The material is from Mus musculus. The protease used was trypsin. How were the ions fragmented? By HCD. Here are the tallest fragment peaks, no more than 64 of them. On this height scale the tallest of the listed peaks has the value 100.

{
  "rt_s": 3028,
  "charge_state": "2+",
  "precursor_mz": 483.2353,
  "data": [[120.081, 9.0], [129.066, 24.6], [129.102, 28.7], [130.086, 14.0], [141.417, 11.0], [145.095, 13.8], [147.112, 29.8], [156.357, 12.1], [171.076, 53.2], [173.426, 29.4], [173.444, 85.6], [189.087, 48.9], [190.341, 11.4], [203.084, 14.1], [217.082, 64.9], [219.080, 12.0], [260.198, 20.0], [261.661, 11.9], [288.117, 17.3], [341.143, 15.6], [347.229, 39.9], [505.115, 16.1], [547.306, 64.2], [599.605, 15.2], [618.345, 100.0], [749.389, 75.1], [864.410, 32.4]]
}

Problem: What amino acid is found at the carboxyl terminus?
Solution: Lysine, K.

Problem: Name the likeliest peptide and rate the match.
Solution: TDMAAESLK, very high, 99%

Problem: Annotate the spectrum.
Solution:
618.345 y(6)
749.389 y(7)
217.082 b(2)
547.306 y(5)
189.087 a(2)
347.229 y(3)
864.410 y(8)
147.112 y(1)
129.102 y(1)-H2O
260.198 y(2)
288.117 internal AES
203.084 internal MA
130.086 y(1)-NH3

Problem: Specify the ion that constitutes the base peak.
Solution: The identity of the m/z 618.345 peak is y(6): the last 6 residues (AAESLK), charge 1+.

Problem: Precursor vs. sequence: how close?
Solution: The expected m/z is 483.2341, making the error +2.6 ppm.